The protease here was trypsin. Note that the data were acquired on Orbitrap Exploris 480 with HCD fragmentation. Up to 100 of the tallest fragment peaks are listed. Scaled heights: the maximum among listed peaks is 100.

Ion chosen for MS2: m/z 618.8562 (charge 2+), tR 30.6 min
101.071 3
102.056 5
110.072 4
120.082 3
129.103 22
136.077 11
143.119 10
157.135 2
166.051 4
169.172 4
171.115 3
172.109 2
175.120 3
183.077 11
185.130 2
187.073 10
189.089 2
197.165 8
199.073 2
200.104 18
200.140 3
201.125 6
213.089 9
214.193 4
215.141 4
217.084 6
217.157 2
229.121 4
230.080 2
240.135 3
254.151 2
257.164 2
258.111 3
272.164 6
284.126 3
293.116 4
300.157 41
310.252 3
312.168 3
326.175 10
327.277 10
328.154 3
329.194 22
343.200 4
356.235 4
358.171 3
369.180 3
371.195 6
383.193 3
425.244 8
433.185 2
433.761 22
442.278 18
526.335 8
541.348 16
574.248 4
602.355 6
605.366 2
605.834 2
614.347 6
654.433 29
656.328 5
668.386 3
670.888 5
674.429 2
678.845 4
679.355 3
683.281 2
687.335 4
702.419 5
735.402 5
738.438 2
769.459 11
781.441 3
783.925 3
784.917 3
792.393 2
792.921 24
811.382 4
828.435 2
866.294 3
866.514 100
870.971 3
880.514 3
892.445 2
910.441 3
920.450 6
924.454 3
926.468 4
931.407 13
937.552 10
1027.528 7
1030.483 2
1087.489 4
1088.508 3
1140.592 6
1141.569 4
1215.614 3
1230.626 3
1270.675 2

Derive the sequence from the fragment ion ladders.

With m/z 618.8562 and charge 2+, the precursor has a neutral mass of 1235.698 Da.

From the C-terminus, the y series, with water plus one proton (19.018) as its origin:
y1 175.120: +156.102 = R
y3 329.194: +154.074 = tentatively G + P, order unknown
y4 442.278: +113.084 = L/I
y5 541.348: +99.070 = V
y6 654.433: +113.085 = L/I
y7 769.459: +115.026 = D
y8 866.514: +97.055 = P
y9 937.552: +71.038 = A
From the end of the y ladder to the whole peptide (MH+): 299.15 = tentatively L/I + W, order unknown

Reading the b ions from the N-terminus, with a proton (1.007) as the start:
b(n) 187.073: +186.066 = tentatively W, or A + D, or E + G, order unknown
b(n) 300.157: +113.084 = L/I
b(n) 371.195: +71.038 = A

These singly charged ions give only part of the sequence: [186.066 Da]LAPDLVL[154.074 Da]R. L is written for L/I.

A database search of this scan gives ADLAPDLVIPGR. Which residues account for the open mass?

186.066: AD, 186.064 by calculation
154.074: PG, 154.074 by calculation
The whole peptide comes to 1235.687 Da, against 1235.698 measured.

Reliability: 99%
Peak identities:
866.514  y(8)
300.157  b(3)
654.433  y(6)
329.194  y(3)
433.761  y(8)++
442.278  y(4)
541.348  y(5)
769.459  y(7)
937.552  y(9)
326.175  int PDL
187.073  b(2)
213.089  int PD
425.244  y(8)-NH3++
371.195  b(4)
201.125  int DL-CO
272.164  a(3)
229.121  int DL
343.200  a(4)
175.120  y(1)
312.168  y(3)-NH3
284.126  int APD
157.135  int LA-CO
185.130  int LA